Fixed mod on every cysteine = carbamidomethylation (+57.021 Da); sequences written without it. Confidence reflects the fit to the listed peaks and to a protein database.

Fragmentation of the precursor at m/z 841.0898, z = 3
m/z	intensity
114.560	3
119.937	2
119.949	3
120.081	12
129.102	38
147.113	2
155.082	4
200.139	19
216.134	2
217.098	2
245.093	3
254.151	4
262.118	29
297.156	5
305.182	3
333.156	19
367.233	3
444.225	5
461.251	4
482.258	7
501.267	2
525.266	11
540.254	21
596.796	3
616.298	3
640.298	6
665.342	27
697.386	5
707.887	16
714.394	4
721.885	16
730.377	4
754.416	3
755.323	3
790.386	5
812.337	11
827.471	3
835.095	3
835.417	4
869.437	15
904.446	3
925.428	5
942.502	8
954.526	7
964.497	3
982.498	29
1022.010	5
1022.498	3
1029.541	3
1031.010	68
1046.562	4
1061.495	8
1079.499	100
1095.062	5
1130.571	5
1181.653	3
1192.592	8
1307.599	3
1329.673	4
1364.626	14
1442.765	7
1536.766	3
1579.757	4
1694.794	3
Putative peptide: FNAKPGVIDSKGDIPGLGDDGYGTK
Match probability: 99%
Modified residues: none; Formula: C111H173N29O38; Calculated mass: 2520.2496 Da; Precursor error: -0.8 ppm; Explained intensity: 83%; Bonds covered: 18 of 24; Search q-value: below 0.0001; Observed mass: 2520.248 Da
Peak identities:
114.560	3	unknown
119.937	2	unknown
119.949	3	unknown
120.081	12	imm(F)
129.102	38	y1-H2O
147.113	2	y1
155.082	4	internal PG
200.139	19	internal AK
216.134	2	internal SK
217.098	2	unknown
245.093	3	b2-NH3
254.151	4	internal PGV
262.118	29	b2
297.156	5	unknown
305.182	3	y3
333.156	19	b3
367.233	3	internal PGVI
444.225	5	b4-NH3
461.251	4	b4
482.258	7	internal PGVID
501.267	2	unknown
525.266	11	y5
540.254	21	y11^2
596.796	3	y12^2
616.298	3	unknown
640.298	6	y6
665.342	27	b13^2
697.386	5	unknown
707.887	16	unknown
714.394	4	b7
721.885	16	b14^2
730.377	4	y22^3
754.416	3	unknown
755.323	3	y7
790.386	5	y16^2
812.337	11	y8
827.471	3	b8
835.095	3	p-H2O^3
835.417	4	p-NH3^3
869.437	15	unknown
904.446	3	y18^2
925.428	5	y9
942.502	8	b9
954.526	7	unknown
964.497	3	unknown
982.498	29	unknown
1022.010	5	y21-H2O^2
1022.498	3	y21-NH3^2
1029.541	3	b10
1031.010	68	y21^2
1046.562	4	unknown
1061.495	8	y11-H2O
1079.499	100	y11
1095.062	5	y22^2
1130.571	5	y23^2
1181.653	3	unknown
1192.592	8	y12
1307.599	3	y13
1329.673	4	b13
1364.626	14	y14
1442.765	7	b14
1536.766	3	unknown
1579.757	4	y16
1694.794	3	y17

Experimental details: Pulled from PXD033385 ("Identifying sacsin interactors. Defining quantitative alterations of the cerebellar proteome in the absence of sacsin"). The study's record names Homo sapiens and Mus musculus. The sample: strain: C57BL/6; material: cerebellum; genotype: Sacs knockout; extract: whole tissue lysate (8 M urea); method: Orbitrap Exploris 480. The protease here was trypsin. Fragment ions were generated by HCD.